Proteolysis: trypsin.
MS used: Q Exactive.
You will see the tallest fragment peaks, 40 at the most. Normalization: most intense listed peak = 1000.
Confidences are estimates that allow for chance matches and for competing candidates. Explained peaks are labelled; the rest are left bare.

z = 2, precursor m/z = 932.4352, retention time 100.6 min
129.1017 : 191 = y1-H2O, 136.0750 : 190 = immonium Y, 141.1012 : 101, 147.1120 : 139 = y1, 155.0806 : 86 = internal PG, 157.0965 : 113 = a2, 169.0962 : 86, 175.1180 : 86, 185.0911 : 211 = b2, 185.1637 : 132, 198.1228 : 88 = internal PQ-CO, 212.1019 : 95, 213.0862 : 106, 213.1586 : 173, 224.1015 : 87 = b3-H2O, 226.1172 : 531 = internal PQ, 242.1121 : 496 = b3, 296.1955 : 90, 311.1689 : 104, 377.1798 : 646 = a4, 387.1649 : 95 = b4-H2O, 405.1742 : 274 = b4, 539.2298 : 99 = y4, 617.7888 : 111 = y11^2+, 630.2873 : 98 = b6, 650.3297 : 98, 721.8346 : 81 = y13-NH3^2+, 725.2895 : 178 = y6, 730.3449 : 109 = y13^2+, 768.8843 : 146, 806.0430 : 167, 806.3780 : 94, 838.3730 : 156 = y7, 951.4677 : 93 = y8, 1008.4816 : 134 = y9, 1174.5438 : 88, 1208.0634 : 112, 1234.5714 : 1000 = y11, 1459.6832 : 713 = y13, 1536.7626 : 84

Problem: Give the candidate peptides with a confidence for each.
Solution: SPGYPQPEGLLGEC(cam)MTK - near certain, 99%

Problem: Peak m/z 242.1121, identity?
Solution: For m/z 242.1121, the assignment is b3: the first 3 residues (SPG), charge 1+.

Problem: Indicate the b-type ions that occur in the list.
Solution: b2, b3, b4 and b6.

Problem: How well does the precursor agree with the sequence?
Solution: The m/z calculates to 932.4344, so the error is +0.8 ppm.

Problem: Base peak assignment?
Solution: m/z 1234.5714 represents y11, namely the last 11 residues (PEGLLGECMTK), charge 1+.